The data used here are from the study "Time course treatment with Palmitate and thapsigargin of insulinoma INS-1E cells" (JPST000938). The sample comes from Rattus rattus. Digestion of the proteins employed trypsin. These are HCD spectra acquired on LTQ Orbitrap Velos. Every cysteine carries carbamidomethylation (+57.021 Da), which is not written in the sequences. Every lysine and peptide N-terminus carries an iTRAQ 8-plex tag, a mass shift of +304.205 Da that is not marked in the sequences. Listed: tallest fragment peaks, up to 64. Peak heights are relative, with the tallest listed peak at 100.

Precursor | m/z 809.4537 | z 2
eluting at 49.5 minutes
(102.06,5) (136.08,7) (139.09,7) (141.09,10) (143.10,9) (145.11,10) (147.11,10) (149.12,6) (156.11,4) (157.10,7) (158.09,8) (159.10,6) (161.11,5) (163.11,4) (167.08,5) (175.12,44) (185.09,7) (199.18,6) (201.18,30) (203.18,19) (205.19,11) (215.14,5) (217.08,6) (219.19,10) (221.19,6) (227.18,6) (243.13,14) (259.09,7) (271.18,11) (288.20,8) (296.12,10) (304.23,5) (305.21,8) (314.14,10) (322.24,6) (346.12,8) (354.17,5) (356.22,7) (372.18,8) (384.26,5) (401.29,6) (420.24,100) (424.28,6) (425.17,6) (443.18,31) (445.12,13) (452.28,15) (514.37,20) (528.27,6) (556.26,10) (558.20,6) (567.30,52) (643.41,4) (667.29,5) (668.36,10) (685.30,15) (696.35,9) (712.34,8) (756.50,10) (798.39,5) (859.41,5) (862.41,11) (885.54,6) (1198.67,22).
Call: DPSEEIEILLR (0.99)
Mods: only the fixed ones; Chemical formula: C64[13C]7H120N17[15N]O24; Theoretical neutral mass: 1616.8928 Da; Error: +0.0 ppm; Intensity explained: 50%; Bond coverage: 8 of 10; Precursor neutral mass: 1616.893 Da
Interpreted peaks:
- 102.06: imm. E
- 158.09: y1-NH3+
- 175.12: y1+
- 271.18: y2-NH3+
- 288.20: y2+
- 296.12: internal-PSE-H2O
- 305.21: tag ion
- 314.14: internal-PSE
- 346.12: internal-SEE
- 354.17: internal-EEI-H2O
- 356.22: internal-IEI
- 372.18: internal-EEI
- 384.26: y3-NH3+
- 401.29: y3+
- 420.24: b1+
- 443.18: internal-PSEE
- 514.37: y4+
- 556.26: internal-PSEEI
- 643.41: y5+
- 685.30: internal-PSEEIE
- 756.50: y6+
- 862.41: b5+
- 885.54: y7+
- 1198.67: y10+